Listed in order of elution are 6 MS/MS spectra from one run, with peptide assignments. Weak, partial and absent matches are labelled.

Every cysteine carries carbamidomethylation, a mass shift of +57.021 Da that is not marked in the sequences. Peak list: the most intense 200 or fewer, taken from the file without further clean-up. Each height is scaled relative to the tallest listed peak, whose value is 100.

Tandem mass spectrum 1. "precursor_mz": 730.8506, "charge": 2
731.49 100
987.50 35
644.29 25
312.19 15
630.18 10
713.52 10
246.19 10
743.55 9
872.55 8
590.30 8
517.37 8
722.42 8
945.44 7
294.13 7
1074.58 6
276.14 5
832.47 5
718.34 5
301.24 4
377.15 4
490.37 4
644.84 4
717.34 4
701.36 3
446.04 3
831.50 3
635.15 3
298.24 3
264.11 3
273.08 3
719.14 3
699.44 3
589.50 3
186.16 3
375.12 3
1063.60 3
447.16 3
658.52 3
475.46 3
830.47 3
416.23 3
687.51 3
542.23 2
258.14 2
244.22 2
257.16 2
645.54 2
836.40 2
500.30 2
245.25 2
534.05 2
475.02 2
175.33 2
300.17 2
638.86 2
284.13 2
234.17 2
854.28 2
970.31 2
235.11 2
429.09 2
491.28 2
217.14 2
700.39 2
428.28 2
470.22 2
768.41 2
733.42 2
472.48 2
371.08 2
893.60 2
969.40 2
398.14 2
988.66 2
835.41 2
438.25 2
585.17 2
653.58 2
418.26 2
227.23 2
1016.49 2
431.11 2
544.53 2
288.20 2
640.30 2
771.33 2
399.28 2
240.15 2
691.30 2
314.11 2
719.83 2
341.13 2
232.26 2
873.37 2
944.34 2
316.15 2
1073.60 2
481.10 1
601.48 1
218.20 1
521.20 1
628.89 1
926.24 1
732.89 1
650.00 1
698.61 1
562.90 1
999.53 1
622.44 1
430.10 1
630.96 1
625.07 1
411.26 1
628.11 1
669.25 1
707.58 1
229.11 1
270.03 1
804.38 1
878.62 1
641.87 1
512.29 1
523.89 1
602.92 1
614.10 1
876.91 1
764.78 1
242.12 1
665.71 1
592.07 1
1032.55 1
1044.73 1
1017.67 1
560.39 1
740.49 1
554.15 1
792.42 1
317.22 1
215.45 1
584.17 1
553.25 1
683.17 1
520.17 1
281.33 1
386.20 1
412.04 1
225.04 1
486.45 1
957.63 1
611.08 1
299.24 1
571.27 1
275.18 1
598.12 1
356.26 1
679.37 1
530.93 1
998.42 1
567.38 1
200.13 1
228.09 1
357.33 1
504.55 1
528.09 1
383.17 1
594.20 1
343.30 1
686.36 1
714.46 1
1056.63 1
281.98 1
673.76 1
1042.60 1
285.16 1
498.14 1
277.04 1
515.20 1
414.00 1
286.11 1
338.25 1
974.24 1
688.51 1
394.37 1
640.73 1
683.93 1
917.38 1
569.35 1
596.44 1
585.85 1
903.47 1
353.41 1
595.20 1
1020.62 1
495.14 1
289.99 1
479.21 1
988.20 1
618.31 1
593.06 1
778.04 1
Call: ANENSNIQ[Deamidated]VLSDR
Confidence in the match: 50%
Runners-up: AN[Deamidated]ENSNIQVLSDR - 10%; ANENSN[Deamidated]IQVLSDR - 10%
Matched peaks (top candidate): y3 at 377.15, y4 at 490.37, y6 at 718.34, y7 at 831.50, y8 at 945.44, y9 at 1032.55, b2 at 186.16, b6 at 630.18, y2-NH3 at 273.08, y6-NH3 at 701.36, b5-H2O at 498.14

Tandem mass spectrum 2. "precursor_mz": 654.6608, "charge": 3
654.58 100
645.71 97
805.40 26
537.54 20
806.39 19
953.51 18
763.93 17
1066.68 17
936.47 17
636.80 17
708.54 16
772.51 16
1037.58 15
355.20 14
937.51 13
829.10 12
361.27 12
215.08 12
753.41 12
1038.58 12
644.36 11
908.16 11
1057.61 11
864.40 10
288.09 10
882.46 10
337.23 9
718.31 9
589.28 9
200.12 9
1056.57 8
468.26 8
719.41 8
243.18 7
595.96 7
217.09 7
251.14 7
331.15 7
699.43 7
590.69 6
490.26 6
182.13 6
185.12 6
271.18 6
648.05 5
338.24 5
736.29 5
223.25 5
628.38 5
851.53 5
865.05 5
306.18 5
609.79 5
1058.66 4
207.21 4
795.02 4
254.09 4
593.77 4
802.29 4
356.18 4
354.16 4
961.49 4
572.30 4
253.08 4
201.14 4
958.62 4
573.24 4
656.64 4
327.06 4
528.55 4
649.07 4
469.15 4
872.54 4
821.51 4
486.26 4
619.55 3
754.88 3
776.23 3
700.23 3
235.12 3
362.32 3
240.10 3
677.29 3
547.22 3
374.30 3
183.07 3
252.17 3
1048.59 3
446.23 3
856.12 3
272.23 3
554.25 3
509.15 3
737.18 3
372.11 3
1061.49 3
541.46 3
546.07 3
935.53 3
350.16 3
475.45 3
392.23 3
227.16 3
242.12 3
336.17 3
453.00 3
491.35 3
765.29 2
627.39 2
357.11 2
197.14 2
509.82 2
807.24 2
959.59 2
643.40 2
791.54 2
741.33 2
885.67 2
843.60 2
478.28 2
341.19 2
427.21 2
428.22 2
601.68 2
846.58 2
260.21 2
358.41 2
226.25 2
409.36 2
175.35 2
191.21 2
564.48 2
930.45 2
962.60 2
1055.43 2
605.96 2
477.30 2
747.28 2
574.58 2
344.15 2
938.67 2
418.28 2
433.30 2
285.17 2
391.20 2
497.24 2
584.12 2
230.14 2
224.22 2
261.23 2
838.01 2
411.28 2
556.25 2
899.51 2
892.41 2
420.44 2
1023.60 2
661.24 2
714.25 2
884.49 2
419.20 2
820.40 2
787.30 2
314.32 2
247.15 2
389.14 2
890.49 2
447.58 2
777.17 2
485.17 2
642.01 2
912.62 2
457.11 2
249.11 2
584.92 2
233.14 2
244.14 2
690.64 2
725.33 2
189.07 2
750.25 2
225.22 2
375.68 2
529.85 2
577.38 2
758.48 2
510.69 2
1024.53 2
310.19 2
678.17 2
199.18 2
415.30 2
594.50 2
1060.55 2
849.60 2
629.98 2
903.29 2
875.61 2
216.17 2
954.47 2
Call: FSALQQTLPAENTDN[Deamidated]RR
Confidence in the match: 80%
Runners-up: FSALQQTLPAEN[Deamidated]TDNRR - 15%
Matched peaks (top candidate): y3 at 446.23, y9++ at 537.54, y12++ at 708.54, y13++ at 772.51, y14++ at 829.10, y15++ at 864.40, y16++ at 908.16, b2 at 235.12, b3 at 306.18, b10 at 1057.61, b3-H2O at 288.09, y11++ or y5-H2O at 644.36, b10 isotope at 1058.66

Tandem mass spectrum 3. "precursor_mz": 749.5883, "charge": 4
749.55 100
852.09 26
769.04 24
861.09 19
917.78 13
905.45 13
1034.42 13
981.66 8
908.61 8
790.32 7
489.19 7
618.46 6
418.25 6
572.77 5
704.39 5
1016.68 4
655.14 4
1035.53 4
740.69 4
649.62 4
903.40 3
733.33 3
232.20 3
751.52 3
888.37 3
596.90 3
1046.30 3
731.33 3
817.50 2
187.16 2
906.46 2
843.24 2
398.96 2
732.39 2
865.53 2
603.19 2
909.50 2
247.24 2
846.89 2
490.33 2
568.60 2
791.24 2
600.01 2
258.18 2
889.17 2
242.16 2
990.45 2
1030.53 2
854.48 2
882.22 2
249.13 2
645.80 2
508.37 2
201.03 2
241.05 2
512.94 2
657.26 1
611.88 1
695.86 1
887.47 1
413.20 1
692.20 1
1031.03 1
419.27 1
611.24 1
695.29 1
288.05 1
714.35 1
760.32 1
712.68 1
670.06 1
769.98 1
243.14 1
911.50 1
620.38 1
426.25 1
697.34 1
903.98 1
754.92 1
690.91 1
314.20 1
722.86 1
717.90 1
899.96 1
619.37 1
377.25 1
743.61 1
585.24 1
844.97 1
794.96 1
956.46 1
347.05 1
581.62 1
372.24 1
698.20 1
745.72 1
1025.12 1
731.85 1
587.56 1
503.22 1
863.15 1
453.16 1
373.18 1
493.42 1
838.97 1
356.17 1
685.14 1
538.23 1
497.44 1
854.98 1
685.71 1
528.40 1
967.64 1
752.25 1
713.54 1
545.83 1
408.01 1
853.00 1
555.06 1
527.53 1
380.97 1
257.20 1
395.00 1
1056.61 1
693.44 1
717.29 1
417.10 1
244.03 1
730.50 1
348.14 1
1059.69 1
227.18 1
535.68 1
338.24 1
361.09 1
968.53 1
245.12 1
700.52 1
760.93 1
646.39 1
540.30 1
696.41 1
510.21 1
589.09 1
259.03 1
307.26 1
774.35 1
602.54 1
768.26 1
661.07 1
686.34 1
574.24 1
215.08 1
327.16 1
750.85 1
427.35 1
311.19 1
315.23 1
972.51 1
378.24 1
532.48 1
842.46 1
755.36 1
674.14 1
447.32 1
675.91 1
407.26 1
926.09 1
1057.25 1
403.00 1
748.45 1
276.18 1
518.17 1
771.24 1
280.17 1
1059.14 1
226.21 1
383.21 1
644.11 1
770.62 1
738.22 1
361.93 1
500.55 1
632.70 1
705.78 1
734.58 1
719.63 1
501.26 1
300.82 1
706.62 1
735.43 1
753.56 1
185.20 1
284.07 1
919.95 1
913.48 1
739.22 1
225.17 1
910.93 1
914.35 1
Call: FPDREENPVHSVEPSIQEN[Deamidated]GDEAGEGR
Confidence in the match: 90%
Matched peaks: y2 at 232.20, y4 at 418.25, y5 at 489.19, y7 at 733.33, y8 at 790.32, y9 at 905.45, y10 at 1034.42, b6 at 774.35, b12++ at 704.39, b13++ at 769.04, b14++ at 817.50, b15++ at 861.09, b17++ at 981.66, b18++ at 1046.30, b15-H2O++ at 852.09, b16-H2O++ at 908.61, b16++ or y25+++ at 917.78, y4 isotope at 419.27, y5 isotope at 490.33, y8 isotope at 791.24, y9 isotope at 906.46, y10 isotope at 1035.53

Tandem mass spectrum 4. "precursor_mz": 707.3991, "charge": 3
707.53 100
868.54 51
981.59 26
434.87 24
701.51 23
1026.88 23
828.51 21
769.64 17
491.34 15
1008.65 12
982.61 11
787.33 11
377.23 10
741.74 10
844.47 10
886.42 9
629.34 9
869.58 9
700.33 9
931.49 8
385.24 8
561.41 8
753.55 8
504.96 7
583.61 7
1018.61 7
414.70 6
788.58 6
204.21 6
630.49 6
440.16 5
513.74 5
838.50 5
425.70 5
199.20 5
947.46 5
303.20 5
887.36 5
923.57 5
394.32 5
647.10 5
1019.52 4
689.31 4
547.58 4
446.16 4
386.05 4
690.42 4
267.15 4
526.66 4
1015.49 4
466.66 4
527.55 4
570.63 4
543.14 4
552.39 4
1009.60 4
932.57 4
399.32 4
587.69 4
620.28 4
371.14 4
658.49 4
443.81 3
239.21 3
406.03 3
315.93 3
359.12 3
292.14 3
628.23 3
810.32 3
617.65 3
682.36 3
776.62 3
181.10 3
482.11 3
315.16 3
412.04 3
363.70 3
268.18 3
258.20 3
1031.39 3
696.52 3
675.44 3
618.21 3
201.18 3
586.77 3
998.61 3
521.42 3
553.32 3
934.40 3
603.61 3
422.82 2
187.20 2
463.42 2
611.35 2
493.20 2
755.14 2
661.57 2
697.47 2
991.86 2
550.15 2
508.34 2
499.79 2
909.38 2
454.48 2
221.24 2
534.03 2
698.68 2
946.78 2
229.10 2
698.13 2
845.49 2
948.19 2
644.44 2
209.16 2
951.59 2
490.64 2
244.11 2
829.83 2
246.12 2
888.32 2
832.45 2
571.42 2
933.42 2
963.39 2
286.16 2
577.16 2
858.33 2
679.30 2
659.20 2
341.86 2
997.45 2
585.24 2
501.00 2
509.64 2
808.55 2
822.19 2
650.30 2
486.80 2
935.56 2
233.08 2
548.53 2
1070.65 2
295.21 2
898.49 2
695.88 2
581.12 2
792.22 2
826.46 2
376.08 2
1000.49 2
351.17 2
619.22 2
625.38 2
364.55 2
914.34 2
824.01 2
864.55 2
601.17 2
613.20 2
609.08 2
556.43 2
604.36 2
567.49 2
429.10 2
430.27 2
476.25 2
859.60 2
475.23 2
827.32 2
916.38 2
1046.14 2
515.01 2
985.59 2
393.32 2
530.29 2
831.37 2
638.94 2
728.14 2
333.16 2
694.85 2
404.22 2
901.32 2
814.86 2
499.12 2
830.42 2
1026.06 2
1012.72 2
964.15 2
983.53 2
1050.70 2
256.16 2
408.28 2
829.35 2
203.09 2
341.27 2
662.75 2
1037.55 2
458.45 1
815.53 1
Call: LREQTLSPTIIN[Deamidated]GLHSIAR
Confidence in the match: 99%
Matched peaks: y4 at 446.16, y5 at 583.61, y6 at 696.52, y7 at 753.55, y8 at 868.54, y8++ at 434.87, y9 at 981.59, y9++ at 491.34, y12++ at 647.10, b7 at 828.51, b9 at 1026.88, b9++ at 513.74, b14++ at 769.64, b9-H2O at 1008.65, b9-H2O++ at 504.96, b10-H2O++ at 561.41, precursor-H2O+++ at 701.51, b7 isotope at 829.35, y8 isotope at 869.58, y9 isotope at 982.61, b9-H2O isotope at 1009.60

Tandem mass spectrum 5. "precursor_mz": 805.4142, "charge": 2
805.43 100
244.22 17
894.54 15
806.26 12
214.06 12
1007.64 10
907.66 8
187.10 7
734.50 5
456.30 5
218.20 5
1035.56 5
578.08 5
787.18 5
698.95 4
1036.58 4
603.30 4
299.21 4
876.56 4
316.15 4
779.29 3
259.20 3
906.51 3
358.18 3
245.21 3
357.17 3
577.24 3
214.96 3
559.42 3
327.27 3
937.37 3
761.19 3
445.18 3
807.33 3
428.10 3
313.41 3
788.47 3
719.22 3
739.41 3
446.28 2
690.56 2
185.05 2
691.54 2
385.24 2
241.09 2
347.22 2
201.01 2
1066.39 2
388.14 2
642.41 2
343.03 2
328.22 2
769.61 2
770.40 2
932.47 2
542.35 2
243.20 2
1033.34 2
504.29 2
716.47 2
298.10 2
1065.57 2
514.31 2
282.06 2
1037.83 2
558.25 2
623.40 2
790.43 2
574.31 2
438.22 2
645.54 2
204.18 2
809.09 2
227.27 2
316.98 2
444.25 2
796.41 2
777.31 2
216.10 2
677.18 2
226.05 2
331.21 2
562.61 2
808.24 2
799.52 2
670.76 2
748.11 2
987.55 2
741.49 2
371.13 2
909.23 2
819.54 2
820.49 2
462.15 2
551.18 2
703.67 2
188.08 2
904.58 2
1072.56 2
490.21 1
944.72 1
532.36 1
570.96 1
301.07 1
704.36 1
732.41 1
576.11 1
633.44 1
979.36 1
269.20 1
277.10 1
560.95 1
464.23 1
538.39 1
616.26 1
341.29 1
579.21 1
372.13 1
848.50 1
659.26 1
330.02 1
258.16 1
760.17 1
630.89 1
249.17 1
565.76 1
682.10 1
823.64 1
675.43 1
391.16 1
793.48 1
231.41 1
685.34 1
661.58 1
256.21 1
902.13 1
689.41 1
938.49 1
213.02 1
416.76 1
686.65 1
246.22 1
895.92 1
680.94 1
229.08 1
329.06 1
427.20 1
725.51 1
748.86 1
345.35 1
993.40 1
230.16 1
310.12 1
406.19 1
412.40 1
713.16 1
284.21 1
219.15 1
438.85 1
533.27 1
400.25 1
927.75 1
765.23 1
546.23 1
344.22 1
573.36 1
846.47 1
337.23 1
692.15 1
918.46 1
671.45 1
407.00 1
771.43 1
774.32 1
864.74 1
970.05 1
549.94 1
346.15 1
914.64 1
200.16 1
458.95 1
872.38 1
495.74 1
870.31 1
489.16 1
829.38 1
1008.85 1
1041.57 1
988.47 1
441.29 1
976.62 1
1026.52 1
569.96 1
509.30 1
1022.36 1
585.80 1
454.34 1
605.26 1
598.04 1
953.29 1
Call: AAALEFLN[Deamidated]RFEEAK
Confidence in the match: 95%
Matched peaks: y2 at 218.20, y3 at 347.22, y5 at 623.40, y7 at 894.54, y8 at 1007.64, y12++ at 734.50, b3 at 214.06, b4 at 327.27, b5 at 456.30, b6 at 603.30, b7 at 716.47, b9 at 987.55, y2-H2O at 200.16, b5-H2O at 438.22, a4 at 299.21, precursor-H2O++ at 796.41, b9 isotope at 988.47

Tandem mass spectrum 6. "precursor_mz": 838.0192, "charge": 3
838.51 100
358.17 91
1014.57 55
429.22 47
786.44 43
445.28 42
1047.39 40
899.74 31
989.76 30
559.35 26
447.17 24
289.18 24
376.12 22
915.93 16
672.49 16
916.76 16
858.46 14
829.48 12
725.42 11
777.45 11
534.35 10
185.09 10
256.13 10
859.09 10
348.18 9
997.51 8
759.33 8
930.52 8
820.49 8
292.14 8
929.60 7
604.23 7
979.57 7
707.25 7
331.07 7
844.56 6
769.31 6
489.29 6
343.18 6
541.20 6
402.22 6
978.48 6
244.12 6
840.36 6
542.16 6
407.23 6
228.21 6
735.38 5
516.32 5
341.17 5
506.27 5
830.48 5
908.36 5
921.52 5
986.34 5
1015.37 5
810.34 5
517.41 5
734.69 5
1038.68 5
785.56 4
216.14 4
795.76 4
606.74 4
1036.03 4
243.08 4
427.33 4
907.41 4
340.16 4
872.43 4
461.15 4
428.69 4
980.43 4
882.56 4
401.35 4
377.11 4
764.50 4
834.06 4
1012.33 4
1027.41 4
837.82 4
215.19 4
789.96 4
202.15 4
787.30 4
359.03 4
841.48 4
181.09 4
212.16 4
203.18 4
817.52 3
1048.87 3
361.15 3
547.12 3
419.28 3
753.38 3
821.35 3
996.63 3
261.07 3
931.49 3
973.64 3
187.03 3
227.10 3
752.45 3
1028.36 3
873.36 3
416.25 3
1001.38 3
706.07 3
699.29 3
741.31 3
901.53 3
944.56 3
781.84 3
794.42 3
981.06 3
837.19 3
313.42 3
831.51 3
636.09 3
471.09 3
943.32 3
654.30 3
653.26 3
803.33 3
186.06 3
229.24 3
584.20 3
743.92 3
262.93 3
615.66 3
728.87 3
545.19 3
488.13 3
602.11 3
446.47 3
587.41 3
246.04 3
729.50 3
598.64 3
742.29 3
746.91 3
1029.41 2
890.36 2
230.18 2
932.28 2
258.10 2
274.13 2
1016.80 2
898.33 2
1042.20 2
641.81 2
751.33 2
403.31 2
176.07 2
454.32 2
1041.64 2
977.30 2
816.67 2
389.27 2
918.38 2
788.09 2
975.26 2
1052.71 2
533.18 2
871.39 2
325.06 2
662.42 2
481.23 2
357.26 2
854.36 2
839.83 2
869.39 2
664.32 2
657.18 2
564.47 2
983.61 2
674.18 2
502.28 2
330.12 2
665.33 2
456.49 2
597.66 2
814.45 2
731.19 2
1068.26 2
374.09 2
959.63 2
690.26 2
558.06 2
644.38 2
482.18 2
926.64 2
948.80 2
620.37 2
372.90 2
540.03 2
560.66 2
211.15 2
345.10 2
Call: GAYQDFN[Deamidated]GMDRDYGPGSYGGLDR
Confidence in the match: 95%
Matched peaks: y10 at 978.48, y16++ at 858.46, y17++ at 915.93, y18++ at 989.76, y19++ at 1047.39, b3 at 292.14, b8 at 854.36

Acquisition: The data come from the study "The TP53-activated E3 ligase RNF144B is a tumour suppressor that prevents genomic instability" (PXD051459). This sample is of Mus musculus origin. The study asks which proteins the TP53 target E3 ubiquitin ligase RNF144B controls during suppression of transformation. Oncogene-expressing (E1A and HRas G12V) mouse embryonic fibroblasts carrying a control shRNA against Renilla luciferase or an shRNA against Rnf144b were compared by label-free steady-state proteomics in three biological replicates each. Sample details: material: oncogene-expressing (E1A, HRas G12V) mouse embryonic fibroblasts; genotype: Rnf144b knockdown (shRNA); medium: DMEM with 10% FBS. The peptides result from digestion with trypsin. Setup: Orbitrap Eclipse, HCD. The fragment scans are low resolution (about ±0.5 m/z).